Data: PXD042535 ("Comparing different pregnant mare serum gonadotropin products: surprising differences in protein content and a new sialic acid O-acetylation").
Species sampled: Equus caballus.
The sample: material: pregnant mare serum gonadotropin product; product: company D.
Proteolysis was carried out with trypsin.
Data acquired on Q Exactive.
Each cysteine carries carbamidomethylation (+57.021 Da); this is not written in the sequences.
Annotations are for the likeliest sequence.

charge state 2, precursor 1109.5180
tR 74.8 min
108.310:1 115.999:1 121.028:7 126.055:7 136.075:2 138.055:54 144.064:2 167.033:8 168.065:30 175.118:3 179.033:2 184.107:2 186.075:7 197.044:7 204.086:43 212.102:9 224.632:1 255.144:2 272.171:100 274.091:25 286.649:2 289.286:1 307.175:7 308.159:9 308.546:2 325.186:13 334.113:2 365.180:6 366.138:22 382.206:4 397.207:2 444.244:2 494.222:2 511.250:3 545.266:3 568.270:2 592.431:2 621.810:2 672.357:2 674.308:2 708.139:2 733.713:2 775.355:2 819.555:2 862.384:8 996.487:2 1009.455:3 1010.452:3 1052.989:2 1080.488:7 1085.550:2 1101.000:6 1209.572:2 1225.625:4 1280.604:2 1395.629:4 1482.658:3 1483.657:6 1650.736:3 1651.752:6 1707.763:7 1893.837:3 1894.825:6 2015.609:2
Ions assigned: 175.118 is y1 | 184.107 is a2 | 212.102 is b2 | 255.144 is y2-NH3 | 272.171 is y2 | 307.175 is b3-H2O | 308.159 is b3-NH3 | 325.186 is b3 | 365.180 is b4-NH3 | 382.206 is b4 | 397.207 is internal PLGE | 494.222 is b5-NH3 | 511.250 is b5 | 545.266 is y5 | 568.270 is b6 | 674.308 is y6 | 775.355 is y7 | 862.384 is y8 | 1009.455 is y9 | 1010.452 is y9 M+1 | 1080.488 is y10 | 1101.000 is prec-NH3^2 | 1209.572 is b13 | 1280.604 is y12 | 1395.629 is y13 | 1482.658 is y14 | 1483.657 is y14 M+1 | 1707.763 is y17 | 1893.837 is y19 | 1894.825 is y19 M+1
Call: NPLGEGPASN[+0.9840]TVAFSTESADPR
Est. probability: 99%
Elemental formula: C93H144N26O37; Calculated monoisotopic mass: 2217.0186 Da; Precursor error: +1.3 ppm; Protein: ABI family member 3 binding protein (ABI3BP, A0A3Q2KRV3); Organism: Equus caballus; Neutral mass: 2217.021 Da